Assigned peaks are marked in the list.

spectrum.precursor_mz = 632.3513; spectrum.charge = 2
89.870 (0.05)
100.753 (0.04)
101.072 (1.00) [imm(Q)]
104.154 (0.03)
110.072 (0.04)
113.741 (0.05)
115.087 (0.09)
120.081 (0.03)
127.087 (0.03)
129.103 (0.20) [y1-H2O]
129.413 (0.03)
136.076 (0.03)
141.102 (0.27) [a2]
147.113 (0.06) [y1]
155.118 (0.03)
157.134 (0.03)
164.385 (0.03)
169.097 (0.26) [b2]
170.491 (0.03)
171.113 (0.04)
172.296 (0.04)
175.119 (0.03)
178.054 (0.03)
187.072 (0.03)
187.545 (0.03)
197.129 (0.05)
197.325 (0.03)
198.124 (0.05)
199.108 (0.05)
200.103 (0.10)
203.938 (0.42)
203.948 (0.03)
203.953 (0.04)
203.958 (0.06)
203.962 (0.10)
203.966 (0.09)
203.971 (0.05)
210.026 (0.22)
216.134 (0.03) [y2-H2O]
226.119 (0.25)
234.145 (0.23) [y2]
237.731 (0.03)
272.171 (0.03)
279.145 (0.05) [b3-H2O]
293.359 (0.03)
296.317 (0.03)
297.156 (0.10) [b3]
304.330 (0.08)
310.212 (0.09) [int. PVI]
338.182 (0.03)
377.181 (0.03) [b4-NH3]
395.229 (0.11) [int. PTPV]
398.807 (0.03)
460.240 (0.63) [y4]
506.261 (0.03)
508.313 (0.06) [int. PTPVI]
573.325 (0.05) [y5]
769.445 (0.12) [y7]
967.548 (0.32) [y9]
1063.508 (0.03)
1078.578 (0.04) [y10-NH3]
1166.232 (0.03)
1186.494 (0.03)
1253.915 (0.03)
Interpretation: APQPTPVIPESK
Probability: 0.99
Modified residues: none; Calculated mass: 1262.6871 Da; Error: +0.8 ppm; Intensity explained: 58%; Observed mass: 1262.688 Da

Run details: Digested with trypsin. Spectrometer: Q Exactive.